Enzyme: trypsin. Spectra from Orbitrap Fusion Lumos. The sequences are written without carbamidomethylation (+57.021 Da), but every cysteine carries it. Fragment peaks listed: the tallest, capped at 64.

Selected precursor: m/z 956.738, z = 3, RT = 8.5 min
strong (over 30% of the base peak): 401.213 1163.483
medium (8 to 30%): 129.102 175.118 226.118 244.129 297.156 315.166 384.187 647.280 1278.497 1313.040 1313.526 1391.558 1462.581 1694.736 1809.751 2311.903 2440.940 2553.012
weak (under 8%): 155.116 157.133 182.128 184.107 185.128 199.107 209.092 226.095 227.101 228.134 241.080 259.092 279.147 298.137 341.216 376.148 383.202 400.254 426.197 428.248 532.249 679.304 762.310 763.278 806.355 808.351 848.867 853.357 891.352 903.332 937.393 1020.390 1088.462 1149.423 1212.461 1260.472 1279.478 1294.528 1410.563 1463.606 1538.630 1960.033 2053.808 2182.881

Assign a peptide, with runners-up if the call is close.
DKALEEEEDDRPYDPEEEYDPER [0.99]

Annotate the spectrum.
y3: 401.213
y9: 1163.483
y19: 2440.940
y14: 1809.751
y1: 175.118
b2-H2O: 226.118
b3: 315.166
y10: 1278.497
y18: 2311.903
y13: 1694.736
y21^2: 1313.040
b2: 244.129
b3-H2O: 297.156
y3-NH3: 384.187
b11-NH3: 1313.526
internal-DRPY: 532.249
y17: 2182.881
b2-NH3: 227.101
b4: 428.248
y7: 937.393
y16: 2053.808
y5: 679.304
internal-AL: 185.128
y12: 1538.630
y19-NH3^2: 1212.461
y3-H2O: 383.202
internal-AL-CO: 157.133
b3-NH3: 298.137
b14^2: 853.357
a4: 400.254
internal-EE: 259.092
internal-EE-H2O: 241.080
internal-PEEEYD: 763.278
b5^2: 279.147
y6: 808.351
internal-PYD: 376.148